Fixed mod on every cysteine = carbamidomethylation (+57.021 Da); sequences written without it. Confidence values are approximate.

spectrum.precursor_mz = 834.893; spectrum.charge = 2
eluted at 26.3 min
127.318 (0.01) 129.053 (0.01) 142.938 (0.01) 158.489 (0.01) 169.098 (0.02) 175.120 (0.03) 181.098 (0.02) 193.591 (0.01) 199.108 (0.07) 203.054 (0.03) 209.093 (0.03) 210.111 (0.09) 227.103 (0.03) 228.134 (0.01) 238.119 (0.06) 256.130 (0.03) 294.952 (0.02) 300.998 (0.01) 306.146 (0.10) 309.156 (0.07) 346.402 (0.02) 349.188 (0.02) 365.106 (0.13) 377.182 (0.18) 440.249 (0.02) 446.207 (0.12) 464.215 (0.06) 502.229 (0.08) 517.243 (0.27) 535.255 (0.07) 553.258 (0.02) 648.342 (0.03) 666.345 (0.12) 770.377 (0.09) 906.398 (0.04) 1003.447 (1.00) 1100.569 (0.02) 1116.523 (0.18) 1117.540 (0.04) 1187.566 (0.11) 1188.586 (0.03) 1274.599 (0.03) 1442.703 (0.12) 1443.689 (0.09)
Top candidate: EPPASALPGSQAADSDR
Confidence: 90%
Modified residues: none
Formula: C68H109N21O28
Calculated mass: 1667.7751 Da
Cleavages seen: 9 of 16
Protein: snRNA-activating protein complex subunit 3 (SNAPC3, Q92966)
Location: 65-81
Species: Homo sapiens
Observed mass: 1667.771 Da
Identified fragments:
169.098 internal PA
175.120 y1
199.108 a2
209.093 b2-H2O
227.103 b2
238.119 internal PAS-H2O
256.130 internal PAS
306.146 b3-H2O
377.182 y3
440.249 internal PASAL
464.215 b5-H2O
502.229 y10^2+
535.255 b6-H2O
553.258 b6
648.342 b7-H2O
666.345 b7
770.377 y16^2+
906.398 y9
1003.447 y10
1116.523 y11
1187.566 y12
1274.599 y13
1442.703 y15

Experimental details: The material is from Homo sapiens. Protease: trypsin. The fragments were produced by HCD.